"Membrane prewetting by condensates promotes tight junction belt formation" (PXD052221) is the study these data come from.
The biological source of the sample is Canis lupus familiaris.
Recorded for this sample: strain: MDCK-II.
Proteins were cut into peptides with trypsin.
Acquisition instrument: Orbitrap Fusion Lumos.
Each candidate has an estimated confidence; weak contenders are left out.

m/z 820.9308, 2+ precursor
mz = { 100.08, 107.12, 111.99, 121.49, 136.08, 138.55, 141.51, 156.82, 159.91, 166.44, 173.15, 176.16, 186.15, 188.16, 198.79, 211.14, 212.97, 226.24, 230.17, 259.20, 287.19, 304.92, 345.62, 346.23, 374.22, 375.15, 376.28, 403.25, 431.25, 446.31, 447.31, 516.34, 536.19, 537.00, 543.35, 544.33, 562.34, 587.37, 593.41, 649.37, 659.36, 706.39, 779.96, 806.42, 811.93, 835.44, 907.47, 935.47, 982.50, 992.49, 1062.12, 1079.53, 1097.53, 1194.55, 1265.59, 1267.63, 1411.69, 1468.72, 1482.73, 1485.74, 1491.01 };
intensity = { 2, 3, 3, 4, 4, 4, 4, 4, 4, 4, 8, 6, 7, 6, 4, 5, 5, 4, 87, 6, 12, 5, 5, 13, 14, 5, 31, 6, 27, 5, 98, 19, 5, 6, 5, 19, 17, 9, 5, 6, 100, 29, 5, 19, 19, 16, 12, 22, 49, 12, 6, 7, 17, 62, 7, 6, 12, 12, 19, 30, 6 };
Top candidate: (+229.16)-GSGLDFEGSDAK(+229.16)
ID confidence: almost certain, 99%
Other contenders: -
Elemental formula: C65[13C]8H115N15[15N]2O25; Precursor error: +0.7 ppm; Backbone bonds with an ion: 11 of 11; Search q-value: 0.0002; From protein: AHNAK nucleoprotein (AHNAK, A0A8C0MJ24)
Peak labels: 230.17: cleaved tag | 259.20: a1 | 287.19: b1 | 346.23: a2 | 374.22: b2 | 376.28: y1 | 403.25: a3 | 431.25: b3 | 447.31: y2 | 516.34: a4 | 544.33: b4 | 562.34: y3 | 649.37: y4 | 659.36: b5 | 706.39: y5 | 806.42: b6 | 811.93: p-H2O^2 | 835.44: y6 | 907.47: a7 | 935.47: b7 | 982.50: y7 | 992.49: b8 | 1079.53: b9 | 1097.53: y8 | 1194.55: b10 | 1265.59: b11 | 1267.63: y10